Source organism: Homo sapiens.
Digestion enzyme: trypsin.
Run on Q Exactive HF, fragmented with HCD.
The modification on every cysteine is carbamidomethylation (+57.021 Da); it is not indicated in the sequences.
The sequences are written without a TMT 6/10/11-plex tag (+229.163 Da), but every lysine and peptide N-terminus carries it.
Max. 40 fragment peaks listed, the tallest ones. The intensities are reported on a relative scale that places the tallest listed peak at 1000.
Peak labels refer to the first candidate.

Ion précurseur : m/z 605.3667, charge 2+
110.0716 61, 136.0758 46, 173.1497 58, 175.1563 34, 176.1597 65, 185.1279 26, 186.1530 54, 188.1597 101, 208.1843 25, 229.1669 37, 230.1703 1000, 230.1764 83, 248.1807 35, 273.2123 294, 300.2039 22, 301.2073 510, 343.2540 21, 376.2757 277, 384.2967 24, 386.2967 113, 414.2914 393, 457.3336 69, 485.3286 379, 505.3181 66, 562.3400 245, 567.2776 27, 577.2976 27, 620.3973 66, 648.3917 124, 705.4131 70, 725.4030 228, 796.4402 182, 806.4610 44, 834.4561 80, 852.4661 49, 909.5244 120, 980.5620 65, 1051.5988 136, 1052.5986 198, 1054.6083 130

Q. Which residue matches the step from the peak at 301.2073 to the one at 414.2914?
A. The difference is 113.0841, which corresponds to leucine or isoleucine (L/I), residue mass 113.0841.

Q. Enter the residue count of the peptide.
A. The peptide is 7 residues long.

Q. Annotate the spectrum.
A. {"136.08": "imm. Y", "185.13": "internal LA", "230.17": "intact tag", "273.21": "a1", "301.21": "b1", "376.28": "y1", "386.30": "a2", "414.29": "b2", "457.33": "a3", "485.33": "b3", "505.32": "y2", "562.34": "y3", "620.40": "a4", "648.39": "b4", "705.41": "b5", "725.40": "y4", "796.44": "y5", "806.46": "a6", "834.46": "b6", "909.52": "y6"}

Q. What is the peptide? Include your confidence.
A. ALAYGEK (confidence 99%)

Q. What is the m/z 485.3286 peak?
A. The peak at m/z 485.3286 comes from b3, that is, the first 3 residues (ALA), charge 1+.

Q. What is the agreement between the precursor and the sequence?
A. The deviation from the calculated m/z of 605.3658 is +1.5 ppm.